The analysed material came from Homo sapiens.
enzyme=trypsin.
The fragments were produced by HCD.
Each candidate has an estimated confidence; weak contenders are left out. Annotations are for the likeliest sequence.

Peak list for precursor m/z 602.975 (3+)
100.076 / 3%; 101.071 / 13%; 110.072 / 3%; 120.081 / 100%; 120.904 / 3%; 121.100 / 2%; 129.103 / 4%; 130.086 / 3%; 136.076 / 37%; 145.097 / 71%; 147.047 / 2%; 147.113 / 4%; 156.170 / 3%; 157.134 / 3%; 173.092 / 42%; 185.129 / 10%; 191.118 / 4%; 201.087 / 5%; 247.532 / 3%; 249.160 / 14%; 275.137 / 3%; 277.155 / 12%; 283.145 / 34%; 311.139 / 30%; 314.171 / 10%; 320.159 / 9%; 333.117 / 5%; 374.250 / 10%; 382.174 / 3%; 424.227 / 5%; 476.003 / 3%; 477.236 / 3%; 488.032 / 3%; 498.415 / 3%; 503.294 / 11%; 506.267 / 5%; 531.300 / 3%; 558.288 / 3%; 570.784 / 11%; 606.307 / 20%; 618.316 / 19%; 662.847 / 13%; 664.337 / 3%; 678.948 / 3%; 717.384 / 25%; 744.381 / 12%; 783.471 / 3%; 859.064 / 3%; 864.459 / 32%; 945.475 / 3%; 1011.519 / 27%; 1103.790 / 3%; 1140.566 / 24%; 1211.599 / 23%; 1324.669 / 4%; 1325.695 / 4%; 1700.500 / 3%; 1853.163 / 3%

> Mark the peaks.
| m/z | ion |
|---|---|
| 120.08 | Imm-F |
| 129.10 | y1-H2O |
| 130.09 | y1-NH3 |
| 136.08 | Imm-Y |
| 145.10 | a2 |
| 147.11 | y1 |
| 157.13 | internal LA-CO |
| 173.09 | b2 |
| 185.13 | internal LA |
| 201.09 | internal AE |
| 249.16 | internal YL-CO |
| 277.16 | internal YL |
| 283.15 | internal FY-CO |
| 311.14 | internal FY |
| 314.17 | internal LAE |
| 320.16 | b3 |
| 374.25 | y3 |
| 382.17 | internal AFY |
| 424.23 | y7-NH3++ |
| 477.24 | internal YLAE |
| 503.29 | y4 |
| 506.27 | y8++ |
| 570.78 | y9++ |
| 606.31 | y10++ |
| 618.32 | y5 |
| 662.85 | y11++ |
| 717.38 | y6 |
| 744.38 | y12++ |
| 864.46 | y7 |
| 1011.52 | y8 |
| 1140.57 | y9 |
| 1211.60 | y10 |
| 1324.67 | y11 |

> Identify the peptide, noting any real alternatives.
{"TAFYLAEFFVN[Deamidated]EARK": 0.99}

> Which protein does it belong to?
Gamma-glutamyl hydrolase (GGH, Q92820), residues 267 to 281.

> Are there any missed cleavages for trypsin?
1 skipped, after R14.

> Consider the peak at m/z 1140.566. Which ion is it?
m/z 1140.566 is due to y9, that is, the last 9 residues (EFFVNEARK), charge 1+.